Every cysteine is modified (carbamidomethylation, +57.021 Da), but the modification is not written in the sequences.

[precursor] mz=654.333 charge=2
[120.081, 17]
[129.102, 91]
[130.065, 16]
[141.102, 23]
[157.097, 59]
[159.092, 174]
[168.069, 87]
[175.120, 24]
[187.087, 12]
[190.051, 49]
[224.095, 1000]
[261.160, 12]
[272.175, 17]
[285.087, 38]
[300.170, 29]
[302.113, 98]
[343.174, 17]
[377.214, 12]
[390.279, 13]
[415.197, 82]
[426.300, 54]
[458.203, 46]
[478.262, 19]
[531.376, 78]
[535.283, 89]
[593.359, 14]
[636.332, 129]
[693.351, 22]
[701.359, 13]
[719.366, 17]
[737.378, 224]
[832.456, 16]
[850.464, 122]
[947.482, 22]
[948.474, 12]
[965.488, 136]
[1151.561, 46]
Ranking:
1) (carb)-LWDLTTGTTTR (0.85)
2) another sequence or form (0.15)
Mods: carbamylation on the N-terminus
Elemental formula: C56H90N16O20
Matched intensity: 49%
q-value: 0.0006
Protein match: Small ribosomal subunit protein RACK1 (Rack1, P68040)
Organism: Mus musculus
Residues the ladder does not order: none
Peaks accounted for: 129.10: a1, 157.10: b1, 159.09: imm(W), 175.12: y1, 302.11: int(WD), 343.17: b2, 377.21: y3, 415.20: int(WDL), 458.20: b3, 478.26: y4, 535.28: y5, 636.33: y6, 719.37: y7-H2O, 737.38: y7, 832.46: y8-H2O, 850.46: y8, 947.48: y9-H2O, 965.49: y9, 1151.56: y10

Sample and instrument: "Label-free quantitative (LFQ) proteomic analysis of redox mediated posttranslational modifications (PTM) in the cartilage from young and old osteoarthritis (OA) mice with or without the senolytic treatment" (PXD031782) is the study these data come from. Sample from Mus musculus. Conditions of this sample: strain: C57BL/6; material: knee joint cartilage; health: osteoarthritis (anterior cruciate ligament transection). Digestion was done with trypsin. MS/MS acquired on Q Exactive HF.